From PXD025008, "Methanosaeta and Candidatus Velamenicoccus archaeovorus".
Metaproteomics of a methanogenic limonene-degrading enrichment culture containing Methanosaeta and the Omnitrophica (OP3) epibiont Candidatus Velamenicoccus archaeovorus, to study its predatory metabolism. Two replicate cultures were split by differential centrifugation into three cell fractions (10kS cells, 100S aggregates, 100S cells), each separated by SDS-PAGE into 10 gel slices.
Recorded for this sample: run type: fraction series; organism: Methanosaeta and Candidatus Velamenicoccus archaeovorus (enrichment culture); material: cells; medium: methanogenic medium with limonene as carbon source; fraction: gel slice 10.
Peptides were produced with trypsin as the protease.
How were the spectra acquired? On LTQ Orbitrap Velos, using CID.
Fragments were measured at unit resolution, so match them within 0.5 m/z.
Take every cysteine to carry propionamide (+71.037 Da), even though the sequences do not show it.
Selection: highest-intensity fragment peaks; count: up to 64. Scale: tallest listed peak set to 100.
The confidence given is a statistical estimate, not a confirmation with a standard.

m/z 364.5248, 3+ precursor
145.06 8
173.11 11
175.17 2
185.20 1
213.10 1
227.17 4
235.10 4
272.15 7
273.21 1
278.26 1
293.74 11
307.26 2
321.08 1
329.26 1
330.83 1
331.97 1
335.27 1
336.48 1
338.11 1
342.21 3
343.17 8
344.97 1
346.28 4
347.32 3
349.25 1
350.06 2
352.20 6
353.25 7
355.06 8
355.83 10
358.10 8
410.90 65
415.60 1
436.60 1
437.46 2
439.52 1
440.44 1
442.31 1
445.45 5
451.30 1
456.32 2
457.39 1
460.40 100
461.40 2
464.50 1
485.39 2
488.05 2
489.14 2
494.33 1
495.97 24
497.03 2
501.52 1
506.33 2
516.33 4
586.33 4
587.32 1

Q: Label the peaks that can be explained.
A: 145.06 = a2, 173.11 = b2, 293.74 = y5(2+), 343.17 = y3-H2O, 410.90 = y7(2+), 460.40 = y8(2+), 495.97 = y9(2+), 506.33 = b5, 586.33 = y5, 587.32 = y5 M+1

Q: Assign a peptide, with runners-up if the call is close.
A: TAVPHPQADR (99%)

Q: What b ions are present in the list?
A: b2 and b5.

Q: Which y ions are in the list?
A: y5, y7, y8 and y9.